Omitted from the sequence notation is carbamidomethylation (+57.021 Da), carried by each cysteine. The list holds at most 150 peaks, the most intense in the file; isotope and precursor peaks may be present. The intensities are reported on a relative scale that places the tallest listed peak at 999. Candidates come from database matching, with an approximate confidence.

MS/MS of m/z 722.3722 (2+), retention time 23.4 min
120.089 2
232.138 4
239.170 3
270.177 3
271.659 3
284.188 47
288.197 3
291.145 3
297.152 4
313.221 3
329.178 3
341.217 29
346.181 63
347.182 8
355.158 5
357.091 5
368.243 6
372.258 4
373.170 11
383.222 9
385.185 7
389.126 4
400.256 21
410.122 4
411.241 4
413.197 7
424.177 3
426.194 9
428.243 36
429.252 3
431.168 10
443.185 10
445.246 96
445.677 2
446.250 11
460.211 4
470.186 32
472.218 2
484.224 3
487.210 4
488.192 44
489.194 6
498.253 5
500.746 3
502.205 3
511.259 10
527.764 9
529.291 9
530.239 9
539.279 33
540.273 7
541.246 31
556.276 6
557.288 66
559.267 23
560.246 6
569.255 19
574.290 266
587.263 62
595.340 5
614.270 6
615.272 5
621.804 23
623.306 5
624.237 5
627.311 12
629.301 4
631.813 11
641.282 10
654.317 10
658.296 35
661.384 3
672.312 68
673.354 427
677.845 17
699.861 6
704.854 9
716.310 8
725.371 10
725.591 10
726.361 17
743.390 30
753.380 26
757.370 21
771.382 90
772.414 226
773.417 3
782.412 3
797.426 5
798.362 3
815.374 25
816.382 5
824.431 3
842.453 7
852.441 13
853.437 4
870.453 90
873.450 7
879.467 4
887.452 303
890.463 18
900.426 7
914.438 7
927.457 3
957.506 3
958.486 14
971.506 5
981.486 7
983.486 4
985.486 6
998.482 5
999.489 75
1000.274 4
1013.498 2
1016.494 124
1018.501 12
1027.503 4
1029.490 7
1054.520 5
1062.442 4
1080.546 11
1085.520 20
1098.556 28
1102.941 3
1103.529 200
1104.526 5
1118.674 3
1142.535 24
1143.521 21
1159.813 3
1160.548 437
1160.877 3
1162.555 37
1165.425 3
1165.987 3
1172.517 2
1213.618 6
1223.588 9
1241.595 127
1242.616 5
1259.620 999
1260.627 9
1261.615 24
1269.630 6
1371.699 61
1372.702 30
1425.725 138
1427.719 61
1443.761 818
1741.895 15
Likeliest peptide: AIVGSEDVVEVNGR
Chance of being right: 0.99
Mods: none | Chemical formula: C60H102N18O23 | Mass error: -4.6 ppm | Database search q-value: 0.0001 | Species: Periconia digitata | Precursor neutral mass: 1442.730 Da | Peptide ends: one end was not made by the enzyme
Peak labels: 232.138: y2; 346.181: y3; 445.246: y4; 574.290: y5; 673.354: y6; 772.414: y7; 887.452: y8; 1016.494: y9; 1103.529: y10; 1160.548: y11; 1259.620: y12; 341.217: b4; 428.243: b5; 557.288: b6; 672.312: b7; 771.382: b8; 870.453: b9; 999.489: b10; 1098.556: b11; 1269.630: b13; 556.276: y5-H2O; 998.482: y9-H2O; 1085.520: y10-H2O; 1142.535: y11-H2O; 1143.521: y11-NH3; 1241.595: y12-H2O; 621.804: y12-NH3++; 677.845: y13-H2O++; 539.279: b6-H2O; 654.317: b7-H2O; 753.380: b8-H2O; 852.441: b9-H2O; 981.486: b10-H2O; 1080.546: b11-H2O; 313.221: a4; 529.291: a6; 743.390: a8; 842.453: a9; 270.177: int(IVG); 373.170: int(VGSE); 389.126: int(GSED); 347.182: y3 isotope; 446.250: y4 isotope; 773.417: y7 isotope; 853.437: b9-H2O isotope; 1104.526: y10 isotope; 1260.627: y12 isotope

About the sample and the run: Sample from Periconia digitata. The sample: strain: Y3 (CNCM I-4278); material: mycelium. The proteins were cleaved with trypsin. Acquisition was done on timsTOF Pro.